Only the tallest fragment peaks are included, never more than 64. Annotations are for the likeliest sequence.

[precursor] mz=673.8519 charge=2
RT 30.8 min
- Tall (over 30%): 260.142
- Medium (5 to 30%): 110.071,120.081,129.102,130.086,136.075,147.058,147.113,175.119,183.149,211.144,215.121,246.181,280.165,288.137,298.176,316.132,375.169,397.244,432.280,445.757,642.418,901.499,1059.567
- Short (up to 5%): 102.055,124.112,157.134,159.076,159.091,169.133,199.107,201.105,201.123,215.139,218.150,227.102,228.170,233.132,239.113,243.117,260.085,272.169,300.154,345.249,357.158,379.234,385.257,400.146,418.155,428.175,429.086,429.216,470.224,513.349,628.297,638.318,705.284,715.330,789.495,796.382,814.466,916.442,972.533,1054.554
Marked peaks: 147.113 -> y1; 246.181 -> y2; 345.249 -> y3; 432.280 -> y4; 642.418 -> y6; 814.466 -> y8; 901.499 -> y9; 972.533 -> y10; 1059.567 -> y11; 288.137 -> b2; 375.169 -> b3; 705.284 -> b7; 129.102 -> y1-18; 130.086 -> y1-17; 228.170 -> y2-18; 357.158 -> b3-18; 147.058 -> a1; 260.142 -> a2; 159.076 -> internal-SA; 183.149 -> internal-PI-28; 201.123 -> internal-LS; 211.144 -> internal-PI; 280.165 -> internal-PIS-18; 298.176 -> internal-PIS; 397.244 -> internal-PISV
Leading candidate: (carb)-MLSASGDPISVVK - secure
PTMs: carbamylation on the N-terminus | Intensity explained: 65% | Bond coverage: 9 of 12 | Protein match: Microsomal triglyceride transfer protein large subunit (MTTP, P55157) | Residues: 717-729 | Organism: Homo sapiens | Stretches of unproven order: M1-L2, G6-D7, P8-I9

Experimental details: The specimen is from Homo sapiens. Experimental condition: clinical group: histologically normal; time: fetal; material: liver; extract: SDS-PAGE gel protein fractionation; method: gel fractionation, LTQ Orbitrap Velos; fraction: 06. The enzyme used for digestion was trypsin. Fragmentation was carried out by HCD.